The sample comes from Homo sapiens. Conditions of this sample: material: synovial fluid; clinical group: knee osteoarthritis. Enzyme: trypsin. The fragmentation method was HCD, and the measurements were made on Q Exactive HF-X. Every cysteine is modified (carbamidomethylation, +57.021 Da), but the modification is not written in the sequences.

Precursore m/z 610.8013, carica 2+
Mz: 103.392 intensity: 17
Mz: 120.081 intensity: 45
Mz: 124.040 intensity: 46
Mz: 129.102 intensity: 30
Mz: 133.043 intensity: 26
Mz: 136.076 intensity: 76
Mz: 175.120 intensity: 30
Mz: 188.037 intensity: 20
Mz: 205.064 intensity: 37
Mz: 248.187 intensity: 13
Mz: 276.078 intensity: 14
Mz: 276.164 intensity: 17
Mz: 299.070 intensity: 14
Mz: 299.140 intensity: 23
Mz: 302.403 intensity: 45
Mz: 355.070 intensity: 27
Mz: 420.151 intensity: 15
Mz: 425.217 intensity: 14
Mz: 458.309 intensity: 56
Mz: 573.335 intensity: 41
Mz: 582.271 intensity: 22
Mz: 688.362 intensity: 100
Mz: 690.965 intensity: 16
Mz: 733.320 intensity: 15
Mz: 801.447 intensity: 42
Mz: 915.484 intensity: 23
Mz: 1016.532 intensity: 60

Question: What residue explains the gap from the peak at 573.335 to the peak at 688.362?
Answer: A gap of 115.027 fits asparagine (N) with deamidation, residue mass 115.027.

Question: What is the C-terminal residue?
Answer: Arginine, R.

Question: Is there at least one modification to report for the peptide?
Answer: Yes. The peptide carries the following: oxidation on M2 and deamidation on N6.

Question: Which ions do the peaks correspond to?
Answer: {"y(6)": 688.36, "y(9)": 1016.53, "y(4)": 458.31, "y(7)": 801.45, "y(5)": 573.34, "b(2)": 205.06, "y(1)": 175.12, "y(8)": 915.48, "b(4)": 420.15}

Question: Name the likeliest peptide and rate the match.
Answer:
1. GM[+15.9949]TNIN[+0.9840]DGLLR, almost certain

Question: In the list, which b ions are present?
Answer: b2 and b4.

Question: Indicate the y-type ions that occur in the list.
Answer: y1, y4, y5, y6, y7, y8 and y9.

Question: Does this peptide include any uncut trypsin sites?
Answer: None were missed.

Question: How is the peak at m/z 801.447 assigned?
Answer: m/z 801.447 is labelled y(7), which refers to the last 7 residues (INDGLLR), charge 1+.